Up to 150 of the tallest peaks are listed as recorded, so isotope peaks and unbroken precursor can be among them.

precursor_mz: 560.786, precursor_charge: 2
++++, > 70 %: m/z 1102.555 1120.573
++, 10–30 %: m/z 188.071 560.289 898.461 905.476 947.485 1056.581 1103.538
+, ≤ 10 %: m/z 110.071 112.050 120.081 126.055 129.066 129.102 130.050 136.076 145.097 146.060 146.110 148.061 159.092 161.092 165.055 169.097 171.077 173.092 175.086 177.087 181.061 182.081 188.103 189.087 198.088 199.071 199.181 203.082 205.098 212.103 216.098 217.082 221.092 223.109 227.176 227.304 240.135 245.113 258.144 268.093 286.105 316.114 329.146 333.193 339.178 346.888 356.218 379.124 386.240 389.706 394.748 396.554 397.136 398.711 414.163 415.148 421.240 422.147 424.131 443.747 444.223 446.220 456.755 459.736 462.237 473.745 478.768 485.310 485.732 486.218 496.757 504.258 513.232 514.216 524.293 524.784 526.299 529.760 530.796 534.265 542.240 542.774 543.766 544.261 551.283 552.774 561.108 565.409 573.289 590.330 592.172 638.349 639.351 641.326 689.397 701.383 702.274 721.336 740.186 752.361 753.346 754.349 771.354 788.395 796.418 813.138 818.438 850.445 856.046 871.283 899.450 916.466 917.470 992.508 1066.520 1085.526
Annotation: y1 +W at 205.098, y2 +K at 333.193, y3 +E at 462.237, y4 +K at 590.330, y5 +V at 689.397, y6 +E at 818.438, y7 +S at 905.476, y8 +S at 992.508, y8^2+ at 496.757, b2 +QS at 216.098, b8 at 916.466, y3-18 at 444.223, b2-18 at 198.088, b2-17 at 199.071, b3-17 at 286.105, b4-18 at 414.163, b4-17 at 415.148, b5-18 at 513.232, b5-17 at 514.216, b6-18 at 641.326, b7-17 at 771.354, b8-18 at 898.461, b8-17 at 899.450, a2 at 188.103, Imm-W at 159.092
Putative peptide: QSSEVKEKW
Assignment confidence: very high, 99%
Modified residues: none; Chemical formula: C49H77N13O17; Bonds covered: 8 of 8; Taxon: Homo sapiens; Order not fixed by the main ion series: none

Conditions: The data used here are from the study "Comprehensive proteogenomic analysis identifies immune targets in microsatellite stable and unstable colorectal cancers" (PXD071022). The sample was taken from Homo sapiens. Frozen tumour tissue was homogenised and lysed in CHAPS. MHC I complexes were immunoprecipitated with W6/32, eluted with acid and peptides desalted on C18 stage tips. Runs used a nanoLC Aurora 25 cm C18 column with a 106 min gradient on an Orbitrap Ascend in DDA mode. Recorded for this sample: material: primary tumor tissue (colon); clinical group: colorectal adenocarcinoma; extract: HLA class I peptides (W6/32 immunoprecipitation). The experiment did not involve protease digestion of the sample. Source instrument: Orbitrap Ascend.